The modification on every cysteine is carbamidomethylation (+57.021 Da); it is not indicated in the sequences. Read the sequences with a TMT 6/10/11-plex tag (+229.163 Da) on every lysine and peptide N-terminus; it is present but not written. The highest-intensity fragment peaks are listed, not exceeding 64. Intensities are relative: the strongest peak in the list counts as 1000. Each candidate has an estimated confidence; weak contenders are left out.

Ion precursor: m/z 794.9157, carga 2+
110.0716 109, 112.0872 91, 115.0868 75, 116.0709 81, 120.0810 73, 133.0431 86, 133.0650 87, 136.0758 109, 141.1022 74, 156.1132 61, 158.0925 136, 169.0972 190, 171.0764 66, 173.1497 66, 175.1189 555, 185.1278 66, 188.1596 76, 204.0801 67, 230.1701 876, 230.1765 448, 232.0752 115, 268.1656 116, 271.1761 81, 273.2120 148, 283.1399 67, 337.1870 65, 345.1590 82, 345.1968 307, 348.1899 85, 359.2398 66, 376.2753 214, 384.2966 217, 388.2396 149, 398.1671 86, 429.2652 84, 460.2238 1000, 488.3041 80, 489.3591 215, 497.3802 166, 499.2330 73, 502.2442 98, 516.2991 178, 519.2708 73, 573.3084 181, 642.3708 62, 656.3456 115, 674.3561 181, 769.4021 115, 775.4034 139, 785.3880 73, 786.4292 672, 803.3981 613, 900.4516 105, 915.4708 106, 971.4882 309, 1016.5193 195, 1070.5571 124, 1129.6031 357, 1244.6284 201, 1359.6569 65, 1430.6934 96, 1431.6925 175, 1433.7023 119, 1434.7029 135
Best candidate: DDITEPAVCALR
Est. probability: 0.99
PTMs: only the fixed ones | Calculated mass: 1587.8129 Da | Precursor mass error: +2.5 ppm | Share of listed intensity explained: 68% | Bond coverage: 10 of 11 | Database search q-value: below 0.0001 | Protein's organism: Homo sapiens
Peaks accounted for: [(460.2238, "b2"), (230.1701, "intact tag"), (786.4292, "y7"), (803.3981, "b5"), (175.1189, "y1"), (1129.6031, "y10"), (971.4882, "b7"), (345.1968, "b1"), (1244.6284, "y11"), (1016.5193, "y9"), (169.0972, "int(PA)"), (573.3084, "b3"), (674.3561, "b4"), (775.4034, "a5"), (158.0925, "y1-NH3"), (1070.5571, "b8"), (268.1656, "int(PAV)"), (232.0752, "int(CA)"), (656.3456, "b4-H2O"), (769.4021, "y7-NH3"), (915.4708, "y8"), (900.4516, "b6"), (502.2442, "y4-NH3"), (112.0872, "Imm-R-NH3"), (133.0431, "Imm-C(cam)"), (345.1590, "int(CAL)"), (271.1761, "y2-NH3"), (141.1022, "int(PA-CO)"), (519.2708, "y4"), (499.2330, "int(PAVCA)"), (785.3880, "b5-H2O"), (204.0801, "int(CA-CO)"), (359.2398, "y3"), (185.1278, "int(AL)")]

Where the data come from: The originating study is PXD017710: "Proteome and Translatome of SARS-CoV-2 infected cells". Organism(s): Homo sapiens. Human cells were infected with SARS-CoV-2 and their proteome and translatome were profiled at 2, 6, 10 and 24 hours after infection. Samples were multiplexed with TMT labelling, with a bridge channel of control sample, and the pooled multiplex was fractionated by high-pH reversed-phase chromatography. The peptides come from proteins digested with trypsin. Fragment spectra were generated by HCD and measured on Q Exactive HF.